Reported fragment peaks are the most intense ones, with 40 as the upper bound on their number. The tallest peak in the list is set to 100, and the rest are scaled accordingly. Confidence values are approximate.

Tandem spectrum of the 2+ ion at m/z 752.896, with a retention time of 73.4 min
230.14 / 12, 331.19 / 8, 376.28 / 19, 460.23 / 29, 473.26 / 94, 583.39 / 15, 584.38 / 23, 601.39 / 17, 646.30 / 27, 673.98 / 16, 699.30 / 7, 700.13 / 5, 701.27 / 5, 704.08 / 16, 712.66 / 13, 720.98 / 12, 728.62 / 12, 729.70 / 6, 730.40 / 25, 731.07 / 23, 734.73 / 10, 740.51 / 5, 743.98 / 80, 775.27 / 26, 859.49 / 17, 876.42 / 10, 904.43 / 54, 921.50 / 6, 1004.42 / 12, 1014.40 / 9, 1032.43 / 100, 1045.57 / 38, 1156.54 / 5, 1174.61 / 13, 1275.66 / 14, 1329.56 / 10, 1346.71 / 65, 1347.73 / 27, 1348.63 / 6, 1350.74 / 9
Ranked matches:
  [TMT6plex]-TEGEEEQPK[TMT6plex] - very high, 99%
Modified residues: a TMT 6/10/11-plex tag on the N-terminus and a TMT 6/10/11-plex tag on K9
Elemental formula: C58[13C]8H107N13[15N]2O24
Calculated monoisotopic mass: 1503.7822 Da
Bonds covered: 7 of 8
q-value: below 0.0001
Fragment matches: 376.28 y1 +K[TMT6plex], 473.26 y2 +P, 601.39 y3 +Q, 730.40 y4 +E, 859.49 y5 +E, 1045.57 y7 +GE, 1174.61 y8 +E, 331.19 b1 +[TMT6plex]-T, 460.23 b2 +E, 646.30 b4 +GE, 775.27 b5 +E, 904.43 b6 +E, 1032.43 b7 +Q, 583.39 y3-H2O, 584.38 y3-NH3, 1156.54 y8-H2O, 1014.40 b7-H2O, 876.42 a6, 1004.42 a7, 743.98 precursor-H2O++

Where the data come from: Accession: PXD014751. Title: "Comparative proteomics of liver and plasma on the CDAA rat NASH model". The sample was prepared from Rattus norvegicus. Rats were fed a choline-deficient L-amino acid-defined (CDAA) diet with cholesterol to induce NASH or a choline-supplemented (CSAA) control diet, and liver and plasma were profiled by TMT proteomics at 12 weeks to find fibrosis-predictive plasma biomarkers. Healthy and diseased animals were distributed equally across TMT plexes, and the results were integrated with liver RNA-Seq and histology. Conditions of this sample: strain: Han Wistar (RjHan:WI); time: 12 weeks on diet; diet: CDAA and CSAA animals mixed in one TMT plex. The digest was prepared with trypsin. Instrument: Orbitrap Fusion Lumos; fragmentation: CID. MS2 resolution: low (0.5 m/z tolerance).